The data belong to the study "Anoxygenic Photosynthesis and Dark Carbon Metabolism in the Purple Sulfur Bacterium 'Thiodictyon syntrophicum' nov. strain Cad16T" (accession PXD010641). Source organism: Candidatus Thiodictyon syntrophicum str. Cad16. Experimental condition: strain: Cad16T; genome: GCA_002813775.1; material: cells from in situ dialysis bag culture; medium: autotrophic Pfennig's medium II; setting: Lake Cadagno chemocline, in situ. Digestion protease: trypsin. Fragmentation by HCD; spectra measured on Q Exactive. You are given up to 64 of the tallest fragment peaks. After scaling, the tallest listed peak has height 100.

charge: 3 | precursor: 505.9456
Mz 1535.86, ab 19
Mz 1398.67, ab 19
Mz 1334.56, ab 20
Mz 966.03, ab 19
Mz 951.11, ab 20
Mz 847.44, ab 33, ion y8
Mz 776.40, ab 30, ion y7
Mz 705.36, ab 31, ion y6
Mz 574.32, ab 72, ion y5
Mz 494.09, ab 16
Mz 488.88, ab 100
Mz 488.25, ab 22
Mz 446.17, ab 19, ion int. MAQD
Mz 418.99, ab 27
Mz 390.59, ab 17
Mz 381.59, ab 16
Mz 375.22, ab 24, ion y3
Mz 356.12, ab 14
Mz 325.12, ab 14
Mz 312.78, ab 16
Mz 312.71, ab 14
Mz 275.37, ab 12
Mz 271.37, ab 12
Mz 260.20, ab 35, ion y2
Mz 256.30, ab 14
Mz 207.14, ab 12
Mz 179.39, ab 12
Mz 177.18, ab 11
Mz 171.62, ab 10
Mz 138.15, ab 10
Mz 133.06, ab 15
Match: VLSNAALAAMAQDLK [90%]
Chemical formula: C65H114N18O21S
From protein: peptidylprolyl isomerase (THSYN_19480, A0A2K8UCW5)
Protein positions: 121-135
Species: Candidatus Thiodictyon